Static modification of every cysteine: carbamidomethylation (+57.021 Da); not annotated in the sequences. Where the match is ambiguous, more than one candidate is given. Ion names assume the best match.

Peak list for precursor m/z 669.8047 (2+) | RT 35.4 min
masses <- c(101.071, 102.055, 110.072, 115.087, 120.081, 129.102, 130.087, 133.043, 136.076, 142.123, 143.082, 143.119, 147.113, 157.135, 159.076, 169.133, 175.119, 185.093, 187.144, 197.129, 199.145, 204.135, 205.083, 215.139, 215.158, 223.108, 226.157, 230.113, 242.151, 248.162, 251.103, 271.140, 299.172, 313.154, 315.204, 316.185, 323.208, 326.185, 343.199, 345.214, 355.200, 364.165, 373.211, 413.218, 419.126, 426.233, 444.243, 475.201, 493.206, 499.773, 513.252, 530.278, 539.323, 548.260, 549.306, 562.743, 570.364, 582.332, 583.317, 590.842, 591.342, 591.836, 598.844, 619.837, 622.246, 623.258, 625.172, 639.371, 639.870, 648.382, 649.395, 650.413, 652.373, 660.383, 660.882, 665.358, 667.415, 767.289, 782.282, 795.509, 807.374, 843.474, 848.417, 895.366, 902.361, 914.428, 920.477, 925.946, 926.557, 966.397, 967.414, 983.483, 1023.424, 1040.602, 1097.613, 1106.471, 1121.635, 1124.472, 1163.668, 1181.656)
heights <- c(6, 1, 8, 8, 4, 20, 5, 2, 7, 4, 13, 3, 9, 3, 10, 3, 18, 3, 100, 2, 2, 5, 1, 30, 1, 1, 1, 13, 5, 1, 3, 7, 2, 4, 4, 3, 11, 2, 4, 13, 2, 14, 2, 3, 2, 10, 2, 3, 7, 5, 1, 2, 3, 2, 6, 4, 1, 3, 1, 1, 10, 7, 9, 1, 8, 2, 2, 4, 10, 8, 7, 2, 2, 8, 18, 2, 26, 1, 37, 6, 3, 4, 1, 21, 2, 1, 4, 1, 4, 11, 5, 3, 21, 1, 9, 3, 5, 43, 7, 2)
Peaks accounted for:
- 147.113: y1
- 204.135: y2
- 364.165: y3
- 493.206: y4
- 622.246: y5
- 782.282: y6
- 895.366: y7
- 966.397: y8
- 1023.424: y9
- 1124.472: y10
- 562.743: y10²⁺
- 215.139: b2
- 316.185: b3
- 373.211: b4
- 444.243: b5
- 129.102: y1-H2O
- 130.087: y1-NH3
- 475.201: y4-H2O
- 1106.471: y10-H2O
- 197.129: b2-H2O
- 355.200: b4-H2O
- 426.233: b5-H2O
- 539.323: b6-H2O
- 187.144: a2
- 345.214: a4
- 159.076: internal TG
- 230.113: internal TGA
- 242.151: internal GAI
- 343.199: internal ITGA
- 419.126: internal CEE
- 102.055: imm E
- 133.043: imm C(cam)
Proposed sequence: TITGAICEECGK, probability 99%
Mods: only the fixed ones | Calculated monoisotopic mass: 1337.5955 Da | Taxon: Homo sapiens | Precursor neutral mass: 1337.595 Da

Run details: The sample derives from Homo sapiens. Conditions of this sample: strain: U2OS; treatment: untreated; time: 0 h; extract: His10-SUMO-2 conjugate purification (denaturing). How were the ions fragmented? By HCD.